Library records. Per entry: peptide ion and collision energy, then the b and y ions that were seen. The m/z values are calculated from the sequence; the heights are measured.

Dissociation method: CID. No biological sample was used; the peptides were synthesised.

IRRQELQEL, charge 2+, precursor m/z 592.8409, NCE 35
<pre>
342.201 8% "b(5)++"
389.203 2% "y(3)"
398.743 2% "b(6)++"
426.294 2% "b(3)"
462.772 10% "b(7)++"
527.294 21% "b(8)++"
536.299 100% "y(8)++"
554.352 3% "b(4)"
683.395 1% "b(5)"
915.489 3% "y(7)"
</pre>

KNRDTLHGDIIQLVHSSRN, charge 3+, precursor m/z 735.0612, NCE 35
<pre>
243.145 3% "b(2)"
289.162 2% "y(2)"
300.646 3% "y(5)++"
350.180 2% "y(6)++"
364.706 2% "b(6)++"
376.194 7% "y(3)"
399.246 5% "b(3)"
406.722 2% "y(7)++"
433.236 13% "b(7)++"
461.746 5% "b(8)++"
463.226 24% "y(4)"
470.752 6% "y(8)++"
514.273 12% "b(4)"
519.260 41% "b(9)++"
527.294 5% "y(9)++"
575.802 43% "b(10)++"
583.836 25% "y(10)++"
600.285 72% "y(5)"
615.321 14% "b(5)"
632.344 46% "b(11)++"
641.349 9% "y(11)++"
669.860 17% "y(12)++"
696.373 100% "b(12)++"
699.353 58% "y(6)"
728.405 6% "b(6)"
738.389 7% "y(13)++"
752.915 69% "b(13)++"
794.931 14% "y(14)++"
802.449 46% "b(14)++"
812.437 42% "y(7)"
845.455 12% "y(15)++"
865.464 32% "b(7)"
870.979 66% "b(15)++"
902.969 11% "y(16)++"
914.495 19% "b(16)++"
922.485 13% "b(8)"
940.496 40% "y(8)"
958.011 7% "b(17)++"
981.019 12% "y(17)++"
1036.061 24% "b(18)++"
1037.512 37% "b(9)"
1038.041 23% "y(18)++"
1053.580 20% "y(9)"
1150.596 6% "b(10)"
1166.664 7% "y(10)"
1263.680 7% "b(11)"
1281.691 2% "y(11)"
1338.712 5% "y(12)"
1391.739 2% "b(12)"
1504.823 2% "b(13)"
1603.891 2% "b(14)"
</pre>

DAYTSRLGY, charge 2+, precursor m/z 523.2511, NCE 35
<pre>
182.081 2% "y(1)"
187.071 1% "b(2)"
348.687 3% "y(6)++"
430.219 100% "y(7)++"
432.714 7% "b(8)++"
465.738 17% "y(8)++"
859.431 7% "y(7)"
864.421 2% "b(8)"
</pre>

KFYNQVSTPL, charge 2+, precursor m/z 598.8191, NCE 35
<pre>
229.155 70% "y(2)"
330.202 8% "y(3)"
417.234 6% "y(4)"
439.234 4% "b(3)"
484.745 4% "b(8)++"
516.303 4% "y(5)"
533.272 4% "b(9)++"
553.277 3% "b(4)"
644.361 2% "y(6)"
681.336 6% "b(5)"
758.404 4% "y(7)"
780.404 22% "b(6)"
867.436 10% "b(7)"
921.468 1% "y(8)"
968.484 100% "b(8)"
</pre>

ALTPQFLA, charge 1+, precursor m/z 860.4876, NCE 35
<pre>
511.287 3% "b(5)"
575.319 100% "y(5)"
658.356 33% "b(6)"
676.366 22% "y(6)"
771.440 86% "b(7)"
789.451 2% "y(7)"
</pre>

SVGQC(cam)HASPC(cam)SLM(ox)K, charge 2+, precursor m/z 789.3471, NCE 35
<pre>
244.129 1% "b(3)"
294.148 7% "y(2)"
372.188 3% "b(4)"
407.232 3% "y(3)"
455.212 1% "y(8)++"
494.264 8% "y(4)"
523.742 2% "y(9)++"
532.218 6% "b(5)"
542.719 2% "b(10)++"
586.235 3% "b(11)++"
603.757 6% "y(10)++"
642.777 3% "b(12)++"
654.295 3% "y(5)"
667.786 6% "y(11)++"
669.277 25% "b(6)"
696.297 100% "y(12)++"
716.294 14% "b(13)++"
740.314 58% "b(7)"
745.831 12% "y(13)++"
751.348 90% "y(6)"
827.346 78% "b(8)"
838.380 66% "y(7)"
909.417 37% "y(8)"
924.399 4% "b(9)"
1046.476 39% "y(9)"
1084.430 10% "b(10)"
1171.462 8% "b(11)"
1206.506 24% "y(10)"
1284.546 24% "b(12)"
1334.565 4% "y(11)"
1391.586 5% "y(12)"
1431.581 10% "b(13)"
</pre>

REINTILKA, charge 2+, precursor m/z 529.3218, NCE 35
<pre>
218.150 15% "y(2)"
307.666 2% "b(5)++"
331.234 10% "y(3)"
364.208 3% "b(6)++"
420.751 1% "b(7)++"
444.318 2% "y(4)"
484.798 6% "b(8)++"
513.278 3% "b(4)"
614.326 12% "b(5)"
727.410 52% "b(6)"
840.494 100% "b(7)"
</pre>

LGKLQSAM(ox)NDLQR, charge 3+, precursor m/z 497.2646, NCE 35
<pre>
171.113 2% "b(2)"
175.119 10% "y(1)"
208.634 1% "y(3)++"
299.208 7% "b(3)"
303.178 17% "y(2)"
314.195 4% "b(6)++"
323.169 3% "y(5)++"
349.713 8% "b(7)++"
396.687 47% "y(6)++"
412.292 10% "b(4)"
416.262 37% "y(3)"
423.231 12% "b(8)++"
432.206 15% "y(7)++"
475.722 100% "y(8)++"
480.253 19% "b(9)++"
531.289 41% "y(4)"
537.766 32% "b(10)++"
539.751 4% "y(9)++"
540.350 34% "b(5)"
594.308 4% "b(11)++"
596.293 9% "y(10)++"
627.382 9% "b(6)"
645.331 61% "y(5)"
658.337 7% "b(12)++"
660.340 24% "y(11)++"
688.851 65% "y(12)++"
698.420 22% "b(7)"
792.367 36% "y(6)"
845.455 4% "b(8)"
863.404 1% "y(7)"
950.436 3% "y(8)"
</pre>

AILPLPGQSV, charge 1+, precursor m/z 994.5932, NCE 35
<pre>
487.251 88% "y(5)"
508.349 1% "b(5)"
600.335 2% "y(6)"
662.424 2% "b(7)"
697.388 100% "y(7)"
790.482 21% "b(8)"
810.472 28% "y(8)"
877.514 23% "b(9)"
</pre>

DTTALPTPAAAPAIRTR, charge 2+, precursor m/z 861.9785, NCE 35
<pre>
389.167 2% "b(4)"
502.251 1% "b(5)"
512.307 5% "y(10)++"
611.357 11% "y(12)++"
667.899 4% "y(13)++"
703.417 2% "y(14)++"
713.442 4% "y(6)"
753.941 3% "y(15)++"
784.479 2% "y(7)"
804.465 100% "y(16)++"
1023.606 4% "y(10)"
1221.706 12% "y(12)"
1548.838 1% "b(16)"
</pre>

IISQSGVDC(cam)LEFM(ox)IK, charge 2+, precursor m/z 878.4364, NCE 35
<pre>
260.197 2% "y(2)"
314.207 2% "b(3)"
407.232 10% "y(3)"
442.266 5% "b(4)"
529.298 8% "b(5)"
536.246 1% "y(8)++"
554.301 37% "y(4)"
586.320 3% "b(6)"
614.291 1% "y(10)++"
657.807 7% "y(11)++"
683.343 26% "y(5)"
685.388 15% "b(7)"
721.836 13% "y(12)++"
765.352 100% "y(13)++"
796.427 16% "y(6)"
800.415 11% "b(8)"
821.894 10% "y(14)++"
956.458 27% "y(7)"
960.445 4% "b(9)"
1071.485 85% "y(8)"
1073.530 9% "b(10)"
1170.553 15% "y(9)"
1202.572 19% "b(11)"
1227.575 48% "y(10)"
1314.607 46% "y(11)"
1349.641 9% "b(12)"
1442.665 3% "y(12)"
1496.676 8% "b(13)"
1529.697 17% "y(13)"
1609.760 14% "b(14)"
</pre>

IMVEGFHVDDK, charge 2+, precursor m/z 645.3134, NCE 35
<pre>
245.132 30% "b(2)"
262.140 36% "y(2)"
344.200 9% "b(3)"
377.167 15% "y(3)"
409.196 3% "y(7)++"
457.234 2% "b(8)++"
473.243 16% "b(4)"
476.235 19% "y(4)"
514.747 7% "b(9)++"
523.251 59% "y(9)++"
530.264 4% "b(5)"
572.261 3% "b(10)++"
588.771 39% "y(10)++"
613.294 56% "y(5)"
677.333 6% "b(6)"
760.362 15% "y(6)"
814.392 17% "b(7)"
817.384 72% "y(7)"
913.460 23% "b(8)"
946.427 63% "y(8)"
1028.487 62% "b(9)"
1045.495 100% "y(9)"
1143.514 16% "b(10)"
1176.535 5% "y(10)"
</pre>

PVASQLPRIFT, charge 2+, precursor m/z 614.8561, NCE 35
<pre>
197.128 12% "b(2)"
267.134 3% "y(2)"
268.166 13% "b(3)"
355.198 6% "b(4)"
425.251 11% "b(8)++"
481.793 58% "b(9)++"
483.256 15% "b(5)"
516.795 1% "y(9)++"
536.319 8% "y(4)"
555.327 94% "b(10)++"
566.330 2% "y(10)++"
596.340 49% "b(6)"
633.372 100% "y(5)"
693.393 3% "b(7)"
746.456 39% "y(6)"
849.494 6% "b(8)"
874.515 16% "y(7)"
961.547 29% "y(8)"
962.578 27% "b(9)"
1032.584 65% "y(9)"
1109.647 4% "b(10)"
1131.652 3% "y(10)"
</pre>

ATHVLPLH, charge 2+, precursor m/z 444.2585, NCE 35
<pre>
156.077 16% "y(1)"
205.113 2% "b(4)++"
269.161 1% "y(2)"
310.151 14% "b(3)"
358.216 100% "y(6)++"
366.214 19% "y(3)"
366.724 4% "b(7)++"
409.219 24% "b(4)"
479.298 24% "y(4)"
522.303 14% "b(5)"
578.366 20% "y(5)"
619.356 1% "b(6)"
715.425 4% "y(6)"
732.440 14% "b(7)"
</pre>